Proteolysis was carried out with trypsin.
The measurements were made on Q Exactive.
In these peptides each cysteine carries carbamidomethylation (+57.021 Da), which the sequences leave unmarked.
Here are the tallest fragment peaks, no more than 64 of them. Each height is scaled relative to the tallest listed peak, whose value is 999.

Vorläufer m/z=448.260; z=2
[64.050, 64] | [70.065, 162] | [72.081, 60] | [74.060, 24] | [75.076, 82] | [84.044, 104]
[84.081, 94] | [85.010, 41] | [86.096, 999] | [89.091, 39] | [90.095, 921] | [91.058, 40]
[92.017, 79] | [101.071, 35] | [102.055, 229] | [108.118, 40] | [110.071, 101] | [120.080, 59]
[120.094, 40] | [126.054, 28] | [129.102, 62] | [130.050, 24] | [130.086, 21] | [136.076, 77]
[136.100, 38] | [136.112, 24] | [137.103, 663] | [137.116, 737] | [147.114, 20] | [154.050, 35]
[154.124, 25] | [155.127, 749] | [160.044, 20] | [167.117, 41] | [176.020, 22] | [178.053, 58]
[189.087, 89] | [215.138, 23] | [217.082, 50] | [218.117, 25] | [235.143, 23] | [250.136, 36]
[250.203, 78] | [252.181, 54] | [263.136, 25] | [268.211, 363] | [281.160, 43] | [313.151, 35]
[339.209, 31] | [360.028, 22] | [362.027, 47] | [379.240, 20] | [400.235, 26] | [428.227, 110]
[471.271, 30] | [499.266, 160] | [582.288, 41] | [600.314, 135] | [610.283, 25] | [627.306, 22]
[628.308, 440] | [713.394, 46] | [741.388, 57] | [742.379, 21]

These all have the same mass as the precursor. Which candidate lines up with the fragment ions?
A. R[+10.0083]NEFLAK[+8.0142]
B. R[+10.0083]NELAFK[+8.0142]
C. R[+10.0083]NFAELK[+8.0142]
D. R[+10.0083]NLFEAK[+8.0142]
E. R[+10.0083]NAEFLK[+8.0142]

Candidate C.

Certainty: high, 99%
Explained peaks: [(155.127, "y1"), (268.211, "y2"), (281.160, "b2"), (428.227, "b3"), (499.266, "b4"), (250.136, "b4^2"), (628.308, "b5"), (741.388, "b6"), (137.116, "y1-H2O"), (250.203, "y2-H2O"), (379.240, "y3-H2O"), (400.235, "a3"), (471.271, "a4"), (600.314, "a5"), (713.394, "a6"), (84.044, "E-H2O immonium"), (86.096, "L/I immonium"), (102.055, "E immonium"), (120.080, "F immonium")]